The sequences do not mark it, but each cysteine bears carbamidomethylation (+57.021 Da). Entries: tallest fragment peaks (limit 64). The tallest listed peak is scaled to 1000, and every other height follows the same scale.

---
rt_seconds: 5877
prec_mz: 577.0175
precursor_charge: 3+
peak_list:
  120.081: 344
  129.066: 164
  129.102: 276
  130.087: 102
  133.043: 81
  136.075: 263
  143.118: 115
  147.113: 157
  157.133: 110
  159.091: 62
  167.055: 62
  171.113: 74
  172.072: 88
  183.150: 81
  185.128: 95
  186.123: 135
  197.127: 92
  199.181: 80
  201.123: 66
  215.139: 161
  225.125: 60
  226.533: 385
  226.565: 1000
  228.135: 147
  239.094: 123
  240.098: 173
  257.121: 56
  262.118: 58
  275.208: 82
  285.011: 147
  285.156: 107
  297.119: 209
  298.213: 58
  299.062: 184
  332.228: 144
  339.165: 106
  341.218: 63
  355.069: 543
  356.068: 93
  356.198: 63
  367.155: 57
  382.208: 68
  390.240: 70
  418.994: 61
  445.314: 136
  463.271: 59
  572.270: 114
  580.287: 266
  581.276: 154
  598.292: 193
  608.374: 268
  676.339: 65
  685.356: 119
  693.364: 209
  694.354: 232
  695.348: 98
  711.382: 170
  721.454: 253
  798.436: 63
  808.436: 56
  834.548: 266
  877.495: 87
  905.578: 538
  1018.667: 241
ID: QQGLGNILALLYLGKK (confidence 90%); or QQGLGNILALLYIGKK (confidence 10%)
Monoisotopic mass: 1728.0298 Da; Matched intensity: 54%; Bond coverage: 11 of 15; Precursor neutral mass: 1728.031 Da
Annotation (best match): 129.10 y1-H2O, 130.09 y1-NH3, 136.08 imm. Y, 143.12 internal GL-CO, 147.11 y1, 157.13 internal LA-CO, 171.11 internal GL, 172.07 internal GN, 185.13 internal LA, 186.12 internal GK, 228.14 internal NI, 240.10 b2-NH3, 257.12 b2, 275.21 y2, 285.16 internal LGN, 297.12 b3-NH3, 298.21 internal ILA, 332.23 y3, 341.22 internal NIL, 390.24 internal LLY, 445.31 y4, 580.29 b6-H2O, 581.28 b6-NH3, 598.29 b6, 608.37 y5, 693.36 b7-H2O, 694.35 b7-NH3, 711.38 b7, 721.45 y6, 834.55 y7, 877.50 b9-H2O, 905.58 y8, 1018.67 y9

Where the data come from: The sample derives from Fervidobacterium pennivorans DSM 9078. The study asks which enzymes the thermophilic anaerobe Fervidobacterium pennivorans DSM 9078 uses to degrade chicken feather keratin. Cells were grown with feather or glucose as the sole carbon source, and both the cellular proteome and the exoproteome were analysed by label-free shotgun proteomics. Protein cleavage by trypsin. Spectrometer: Orbitrap Exploris 480.